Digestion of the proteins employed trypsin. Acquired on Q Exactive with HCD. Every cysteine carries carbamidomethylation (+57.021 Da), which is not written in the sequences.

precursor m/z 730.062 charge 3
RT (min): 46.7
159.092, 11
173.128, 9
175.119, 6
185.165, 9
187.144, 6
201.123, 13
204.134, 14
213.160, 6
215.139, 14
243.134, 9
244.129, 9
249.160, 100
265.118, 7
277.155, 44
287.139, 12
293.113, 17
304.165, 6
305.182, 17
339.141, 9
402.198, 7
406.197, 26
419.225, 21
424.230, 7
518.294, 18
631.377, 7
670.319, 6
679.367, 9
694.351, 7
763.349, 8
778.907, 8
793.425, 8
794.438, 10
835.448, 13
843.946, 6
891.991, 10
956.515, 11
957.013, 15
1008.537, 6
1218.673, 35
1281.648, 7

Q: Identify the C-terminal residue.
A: K, that is, lysine.

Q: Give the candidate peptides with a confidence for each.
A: LYEILSNHPIDVYIVNTGK
ID confidence: secure, 99%

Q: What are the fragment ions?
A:
LS-CO internal	173.128
IV-CO internal	185.165
LS internal	201.123
y2	204.134
IV internal	213.160
EI-CO internal	215.139
EI internal	243.134
a2	249.160
YE-CO internal	265.118
b2	277.155
YE internal	293.113
y3	305.182
SNH internal	339.141
y4-NH3	402.198
b3	406.197
y4	419.225
y5	518.294
y6	631.377
y14 2+	778.907
y7	794.438
y15 2+	835.448
y16 2+	891.991
y17 2+	956.515
y17 2+ iso1	957.013
y9	1008.537
y11	1218.673

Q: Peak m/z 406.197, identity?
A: m/z 406.197 is due to b3, that is, the first 3 residues (LYE), charge 1+.

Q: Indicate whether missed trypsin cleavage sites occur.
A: Zero.